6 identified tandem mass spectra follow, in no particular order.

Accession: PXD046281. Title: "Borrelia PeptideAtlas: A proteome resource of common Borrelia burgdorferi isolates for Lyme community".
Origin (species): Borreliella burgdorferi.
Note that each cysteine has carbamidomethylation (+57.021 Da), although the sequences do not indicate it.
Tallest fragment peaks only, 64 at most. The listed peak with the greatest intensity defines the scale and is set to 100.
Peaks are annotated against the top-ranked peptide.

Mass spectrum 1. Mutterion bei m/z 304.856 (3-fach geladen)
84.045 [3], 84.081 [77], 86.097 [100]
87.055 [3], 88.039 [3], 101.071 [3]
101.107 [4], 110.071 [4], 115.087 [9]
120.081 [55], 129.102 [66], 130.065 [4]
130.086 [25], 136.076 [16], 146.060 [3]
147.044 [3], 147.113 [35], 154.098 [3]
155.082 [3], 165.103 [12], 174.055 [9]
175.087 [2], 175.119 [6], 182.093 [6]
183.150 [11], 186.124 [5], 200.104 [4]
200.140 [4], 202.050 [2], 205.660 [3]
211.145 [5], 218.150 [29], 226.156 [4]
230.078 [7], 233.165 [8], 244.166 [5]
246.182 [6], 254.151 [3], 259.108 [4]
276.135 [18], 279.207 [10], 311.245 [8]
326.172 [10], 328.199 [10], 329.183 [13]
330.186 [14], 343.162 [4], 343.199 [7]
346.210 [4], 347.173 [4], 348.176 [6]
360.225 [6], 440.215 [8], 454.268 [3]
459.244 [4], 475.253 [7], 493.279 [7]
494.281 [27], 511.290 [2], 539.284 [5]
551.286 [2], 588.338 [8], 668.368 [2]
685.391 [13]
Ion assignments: {"y1+": 147.113, "y2+": 246.182, "y3+": 360.225, "y4+": 475.253, "y5+": 588.338, "y6+": 685.391, "y6++": 343.199, "y1-H2O+": 129.102, "y1-NH3+": 130.086, "y6-NH3+": 668.368, "b2-NH3+": 211.145, "internal-PLN(deam)": 326.172, "internal-LN(deam)N": 343.162, "internal-PLN(deam)N": 440.215, "internal-KPLN(deam)": 454.268, "internal-PLN(deam)NV": 539.284, "immonium K-NH3": 84.081, "immonium L/I": 86.097, "immonium N": 87.055, "immonium K": 101.107}
Candidate peptides:
* VKPLN(deam)NVK (prob. 0.90)
* VKPLNN(deam)VK (prob. 0.05)
Localization is not certain.
Molecular formula: C41H73N11O12; Calculated monoisotopic mass: 911.5440 Da; Explained intensity: 52%

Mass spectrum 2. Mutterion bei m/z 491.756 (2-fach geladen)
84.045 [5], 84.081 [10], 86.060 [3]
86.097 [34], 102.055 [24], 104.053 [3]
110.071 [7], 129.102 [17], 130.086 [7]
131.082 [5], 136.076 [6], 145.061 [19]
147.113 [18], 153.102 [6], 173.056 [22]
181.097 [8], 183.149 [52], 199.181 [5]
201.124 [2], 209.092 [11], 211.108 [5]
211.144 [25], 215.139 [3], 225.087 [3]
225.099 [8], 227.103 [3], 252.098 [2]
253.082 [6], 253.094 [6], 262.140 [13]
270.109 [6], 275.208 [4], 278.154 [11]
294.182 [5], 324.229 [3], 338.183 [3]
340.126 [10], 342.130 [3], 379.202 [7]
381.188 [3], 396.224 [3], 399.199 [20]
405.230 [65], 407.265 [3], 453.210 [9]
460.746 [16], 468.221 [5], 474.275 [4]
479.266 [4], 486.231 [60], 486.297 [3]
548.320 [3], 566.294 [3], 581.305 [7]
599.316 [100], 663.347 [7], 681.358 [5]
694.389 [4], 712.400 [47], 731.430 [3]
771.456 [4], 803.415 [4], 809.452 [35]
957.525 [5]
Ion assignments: {"y1+": 147.113, "y2+": 262.140, "y3+": 399.199, "y4+": 486.231, "y5+": 599.316, "y6+": 712.400, "y7+": 809.452, "y7++": 405.230, "y1-H2O+": 129.102, "y1-NH3+": 130.086, "y3-H2O+": 381.188, "y4-H2O+": 468.221, "y5-H2O+": 581.305, "y6-H2O+": 694.389, "y7-H2O++": 396.224, "internal-PI-CO": 183.149, "internal-IS": 201.124, "internal-PI": 211.144, "internal-SH": 225.099, "internal-HD": 253.094, "internal-PII": 324.229, "internal-ISH": 338.183, "internal-SHD": 340.126, "internal-ISHD": 453.210, "internal-PIISH": 548.320, "internal-PIISHD": 663.347, "immonium E-H2O": 84.045, "immonium K-NH3": 84.081, "immonium L/I": 86.097, "immonium E": 102.055, "immonium H": 110.071}
Candidate peptides:
* (ac)-EPIISHDK at M+2 (prob. 0.90)
Molecular formula: C43H69N11O15; Calculated monoisotopic mass: 979.4975 Da; Explained intensity: 75%

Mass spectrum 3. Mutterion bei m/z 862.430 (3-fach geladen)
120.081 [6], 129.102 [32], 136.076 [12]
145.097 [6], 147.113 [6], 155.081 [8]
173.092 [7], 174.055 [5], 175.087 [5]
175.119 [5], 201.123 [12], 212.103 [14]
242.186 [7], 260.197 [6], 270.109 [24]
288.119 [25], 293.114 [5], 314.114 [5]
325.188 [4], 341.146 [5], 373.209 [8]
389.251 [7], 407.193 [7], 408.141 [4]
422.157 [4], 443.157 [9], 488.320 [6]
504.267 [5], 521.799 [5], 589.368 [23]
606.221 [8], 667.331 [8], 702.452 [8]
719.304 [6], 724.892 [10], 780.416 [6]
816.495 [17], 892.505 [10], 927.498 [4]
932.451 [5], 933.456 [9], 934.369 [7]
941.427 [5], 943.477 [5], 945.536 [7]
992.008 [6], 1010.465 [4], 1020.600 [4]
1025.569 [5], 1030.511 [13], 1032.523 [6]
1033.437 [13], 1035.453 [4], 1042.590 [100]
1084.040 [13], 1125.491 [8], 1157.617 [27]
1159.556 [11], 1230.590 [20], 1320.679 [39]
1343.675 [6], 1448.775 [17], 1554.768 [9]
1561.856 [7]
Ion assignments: {"y1+": 175.119, "y3+": 389.251, "y4+": 488.320, "y5+": 589.368, "y6+": 702.452, "y7+": 816.495, "y8+": 945.536, "y9+": 1042.590, "y9++": 521.799, "y10+": 1157.617, "y11+": 1320.679, "y12+": 1448.775, "y12++": 724.892, "y13+": 1561.856, "y16++": 992.008, "b2+": 173.092, "b3+": 288.119, "y9-NH3+": 1025.569, "y17-H2O++": 1084.040, "b2-H2O+": 155.081, "b3-H2O+": 270.109, "a2+": 145.097, "internal-TV": 201.123, "internal-LK": 242.186, "internal-EY": 293.114, "internal-PEN": 341.146, "internal-KYD": 407.193, "internal-EEY": 422.157, "immonium Y": 136.076}
Candidate peptides:
* ATDIW(ox)EEYLKYDPENITVLTR (prob. 0.99)
Molecular formula: C117H177N27O39; Calculated monoisotopic mass: 2584.2697 Da; Explained intensity: 60%

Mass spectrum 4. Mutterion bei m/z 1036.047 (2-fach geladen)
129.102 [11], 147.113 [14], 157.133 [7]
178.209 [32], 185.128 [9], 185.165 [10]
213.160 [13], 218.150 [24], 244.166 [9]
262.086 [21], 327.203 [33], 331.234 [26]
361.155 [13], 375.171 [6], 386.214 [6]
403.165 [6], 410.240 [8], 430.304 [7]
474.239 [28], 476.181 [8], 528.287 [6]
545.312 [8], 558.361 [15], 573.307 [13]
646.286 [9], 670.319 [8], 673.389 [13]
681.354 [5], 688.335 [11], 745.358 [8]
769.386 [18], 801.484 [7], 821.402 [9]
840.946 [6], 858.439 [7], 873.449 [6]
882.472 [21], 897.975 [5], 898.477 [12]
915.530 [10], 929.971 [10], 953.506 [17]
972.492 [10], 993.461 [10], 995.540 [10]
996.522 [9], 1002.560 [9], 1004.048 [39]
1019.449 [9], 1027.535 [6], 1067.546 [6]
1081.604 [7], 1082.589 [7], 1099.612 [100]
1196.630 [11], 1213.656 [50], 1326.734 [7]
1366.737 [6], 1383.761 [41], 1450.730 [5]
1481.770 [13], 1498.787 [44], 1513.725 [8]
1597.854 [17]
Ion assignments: {"y1+": 147.113, "y2+": 218.150, "y3+": 331.234, "y4+": 430.304, "y5+": 558.361, "y6+": 673.389, "y7+": 801.484, "y8+": 915.530, "y9+": 1002.560, "y10+": 1099.612, "y11+": 1213.656, "y12+": 1326.734, "y13+": 1383.761, "y14+": 1498.787, "y15+": 1597.854, "y17++": 929.971, "b2+": 213.160, "b3+": 327.203, "b4+": 474.239, "b5+": 573.307, "b6+": 688.335, "b7+": 745.358, "b8+": 858.439, "b9+": 972.492, "b14+": 1513.725, "b15++": 821.402, "y1-H2O+": 129.102, "y10-H2O+": 1081.604, "y10-NH3+": 1082.589, "y11-NH3+": 1196.630, "y13-NH3+": 1366.737, "y14-NH3+": 1481.770, "y17-CH4SO++": 897.975, "b4-CH4SO+": 410.240, "b6-H2O+": 670.319, "b7-CH4SO+": 681.354, "a2+": 185.165, "a5+": 545.312, "prec-CH4SO++": 1004.048, "prec-NH3++": 1027.535, "internal-LA-CO": 157.133, "internal-LA": 185.128, "internal-NM(ox)": 262.086, "internal-NM(ox)V": 361.155, "internal-LNM(ox)": 375.171, "internal-NM(ox)VN(deam)": 476.181}
Candidate peptides:
* VLNM(ox)VN(deam)GLNPSNKDQVLAK (prob. 0.99)
Molecular formula: C88H151N25O30S; Calculated monoisotopic mass: 2070.0779 Da; Explained intensity: 79%

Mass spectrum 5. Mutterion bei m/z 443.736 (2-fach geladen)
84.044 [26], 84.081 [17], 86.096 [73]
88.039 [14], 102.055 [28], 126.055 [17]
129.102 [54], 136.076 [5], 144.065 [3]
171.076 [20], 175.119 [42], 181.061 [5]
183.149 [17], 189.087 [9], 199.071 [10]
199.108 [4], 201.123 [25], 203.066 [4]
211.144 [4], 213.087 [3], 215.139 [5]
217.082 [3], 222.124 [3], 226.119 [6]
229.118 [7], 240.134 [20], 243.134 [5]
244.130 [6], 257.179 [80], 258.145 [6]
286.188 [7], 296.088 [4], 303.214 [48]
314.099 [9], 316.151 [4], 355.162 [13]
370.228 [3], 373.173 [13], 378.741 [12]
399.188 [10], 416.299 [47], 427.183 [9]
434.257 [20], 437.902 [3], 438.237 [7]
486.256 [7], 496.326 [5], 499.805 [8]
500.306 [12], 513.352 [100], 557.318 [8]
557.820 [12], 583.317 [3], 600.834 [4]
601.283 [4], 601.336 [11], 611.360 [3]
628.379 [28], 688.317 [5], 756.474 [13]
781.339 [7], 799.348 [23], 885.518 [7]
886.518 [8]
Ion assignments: {"y1+": 175.119, "y2+": 303.214, "y3+": 416.299, "y4+": 513.352, "y4++": 257.179, "y5+": 628.379, "b1+": 144.065, "y2-NH3+": 286.188, "y4-NH3+": 496.326, "internal-PI-CO": 183.149, "internal-PI": 211.144, "internal-DP": 213.087, "immonium K-NH3": 84.081, "immonium L/I": 86.096, "immonium D": 88.039}
Candidate peptides:
* (ac)-TN(deam)DPIKR (prob. 0.99)
Molecular formula: C37H63N11O14; Calculated monoisotopic mass: 885.4556 Da; Explained intensity: 49%

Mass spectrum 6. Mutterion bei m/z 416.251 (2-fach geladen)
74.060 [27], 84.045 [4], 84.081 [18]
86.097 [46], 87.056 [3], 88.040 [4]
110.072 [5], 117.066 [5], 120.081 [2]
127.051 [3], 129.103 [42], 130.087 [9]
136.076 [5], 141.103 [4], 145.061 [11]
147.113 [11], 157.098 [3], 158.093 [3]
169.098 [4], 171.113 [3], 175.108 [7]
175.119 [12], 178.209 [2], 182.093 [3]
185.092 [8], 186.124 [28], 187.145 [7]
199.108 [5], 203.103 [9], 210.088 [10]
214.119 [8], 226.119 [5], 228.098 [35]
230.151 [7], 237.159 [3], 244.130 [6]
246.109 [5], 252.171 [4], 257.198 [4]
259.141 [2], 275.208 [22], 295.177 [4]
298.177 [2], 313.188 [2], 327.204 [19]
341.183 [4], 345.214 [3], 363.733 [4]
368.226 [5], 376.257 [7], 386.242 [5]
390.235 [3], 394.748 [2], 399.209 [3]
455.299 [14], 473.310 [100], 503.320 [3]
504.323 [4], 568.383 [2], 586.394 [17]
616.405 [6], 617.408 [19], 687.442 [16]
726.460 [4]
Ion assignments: {"y1+": 147.113, "y2+": 275.208, "y3+": 376.257, "y4+": 473.310, "y4++": 237.159, "y5+": 586.394, "y6+": 687.442, "y1-H2O+": 129.103, "y1-NH3+": 130.087, "y2-H2O+": 257.198, "y4-H2O+": 455.299, "y5-H2O+": 568.383, "internal-PTK": 327.204, "immonium T": 74.060, "immonium K-NH3": 84.081, "immonium L/I": 86.097}
Candidate peptides:
* (ac)-TTIPTKK at M+1 (prob. 0.90)
Molecular formula: C37H67N9O12; Calculated monoisotopic mass: 829.4909 Da; Explained intensity: 55%